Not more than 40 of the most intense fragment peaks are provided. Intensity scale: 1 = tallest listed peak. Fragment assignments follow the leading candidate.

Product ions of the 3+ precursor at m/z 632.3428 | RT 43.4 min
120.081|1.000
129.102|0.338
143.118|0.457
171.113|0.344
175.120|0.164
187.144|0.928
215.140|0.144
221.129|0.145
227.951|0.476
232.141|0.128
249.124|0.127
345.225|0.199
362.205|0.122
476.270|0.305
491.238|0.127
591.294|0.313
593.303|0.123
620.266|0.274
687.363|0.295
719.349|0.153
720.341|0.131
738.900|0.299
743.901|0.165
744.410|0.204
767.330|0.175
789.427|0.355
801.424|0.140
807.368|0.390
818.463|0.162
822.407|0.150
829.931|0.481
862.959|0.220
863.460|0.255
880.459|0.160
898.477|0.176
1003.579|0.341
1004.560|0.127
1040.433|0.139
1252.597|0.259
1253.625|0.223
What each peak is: y4+ at 362.205 | y8+ at 818.463 | y10+ at 1003.579 | y15++ at 738.900 | y16++ at 789.427 | y17++ at 862.959 | y18++ at 898.477 | b2+ at 171.113 | y1-H2O+ at 129.102 | y7-H2O+ at 687.363 | a2+ at 143.118 | imm F at 120.081 | y17++ isotope at 863.460
Shortlist:
#1 VAFTGSTEVGKIITEASGK	0.90
Monoisotopic mass: 1894.0048 Da
Intensity explained: 41%
Bond coverage: 7 of 18
Order taken from the database: G5-V9, G10-K11, I12-E15, A16-K19

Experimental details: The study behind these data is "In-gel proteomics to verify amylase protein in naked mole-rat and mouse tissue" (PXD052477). Species listed for the study: Mus musculus and Heterocephalus glaber. Sample conditions: extract: in-gel tryptic digest. Digestion of the proteins employed trypsin. Fragment spectra were generated by HCD and measured on Orbitrap Exploris 480.